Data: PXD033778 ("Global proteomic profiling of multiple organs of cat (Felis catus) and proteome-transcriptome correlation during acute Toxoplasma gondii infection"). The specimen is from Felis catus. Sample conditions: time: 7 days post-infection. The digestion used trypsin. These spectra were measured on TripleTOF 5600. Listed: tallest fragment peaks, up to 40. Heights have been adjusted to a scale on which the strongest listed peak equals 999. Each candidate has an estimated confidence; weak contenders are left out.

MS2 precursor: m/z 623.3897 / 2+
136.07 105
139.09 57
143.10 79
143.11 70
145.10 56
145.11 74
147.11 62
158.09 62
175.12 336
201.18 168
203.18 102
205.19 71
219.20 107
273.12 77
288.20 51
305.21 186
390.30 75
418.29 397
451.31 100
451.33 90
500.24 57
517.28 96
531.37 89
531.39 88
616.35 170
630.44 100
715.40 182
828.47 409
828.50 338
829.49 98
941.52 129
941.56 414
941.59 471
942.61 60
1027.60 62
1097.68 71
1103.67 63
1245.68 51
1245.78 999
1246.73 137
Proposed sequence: [iTRAQ8plex]-ILVVGGIDR 0.99
Elemental formula: C49[13C]7H100N15[15N]O15
Theoretical neutral mass: 1244.7759 Da
Precursor mass error: -8.9 ppm
Bond coverage: 5 of 8
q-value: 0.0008
Protein: Lysine--tRNA ligase (KARS1, A0ABI7W7T6)
Organism: Felis catus
Stretches of unproven order: G5-D8
Peak labels:
y1-17	158.09
y1	175.12
y2-17	273.12
whole tag	305.21
a1	390.30
b1	418.29
y5-17	500.24
y5	517.28
b2	531.39
y6	616.35
b3	630.44
y7	715.40
y8	828.50
precursor	1245.78